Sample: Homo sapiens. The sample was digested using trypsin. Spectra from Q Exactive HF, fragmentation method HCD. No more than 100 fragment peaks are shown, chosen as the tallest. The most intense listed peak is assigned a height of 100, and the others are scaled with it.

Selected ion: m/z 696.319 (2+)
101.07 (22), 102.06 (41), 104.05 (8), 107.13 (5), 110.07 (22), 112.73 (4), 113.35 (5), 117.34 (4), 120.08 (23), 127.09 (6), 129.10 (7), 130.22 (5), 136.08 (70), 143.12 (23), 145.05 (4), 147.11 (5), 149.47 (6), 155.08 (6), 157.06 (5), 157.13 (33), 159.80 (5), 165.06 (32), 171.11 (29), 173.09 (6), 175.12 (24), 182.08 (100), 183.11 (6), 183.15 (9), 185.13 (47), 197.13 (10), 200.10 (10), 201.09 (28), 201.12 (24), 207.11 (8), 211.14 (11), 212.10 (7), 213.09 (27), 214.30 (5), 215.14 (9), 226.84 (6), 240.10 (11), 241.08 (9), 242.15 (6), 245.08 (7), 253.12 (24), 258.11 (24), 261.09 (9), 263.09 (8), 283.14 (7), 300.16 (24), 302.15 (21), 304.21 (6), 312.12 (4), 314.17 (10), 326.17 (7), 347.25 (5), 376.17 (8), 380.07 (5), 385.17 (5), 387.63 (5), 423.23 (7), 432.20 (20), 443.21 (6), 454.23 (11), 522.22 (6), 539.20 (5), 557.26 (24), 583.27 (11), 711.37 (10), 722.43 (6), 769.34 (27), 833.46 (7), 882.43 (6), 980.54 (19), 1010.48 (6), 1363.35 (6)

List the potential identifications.
LAEENPDLQEAY
Assignment confidence: 0.99

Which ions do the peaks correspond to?
182.08 → y(1)
136.08 → imm. Y
185.13 → b(2)
102.06 → imm. E
157.13 → a(2)
769.34 → b(7)
557.26 → b(5)
253.12 → y(2)
101.07 → imm. Q
583.27 → internal-PDLQE
454.23 → internal-PDLQ
314.17 → b(3)
326.17 → internal-PDL
882.43 → b(8)
443.21 → b(4)
1010.48 → b(9)

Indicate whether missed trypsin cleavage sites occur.
Zero missed sites.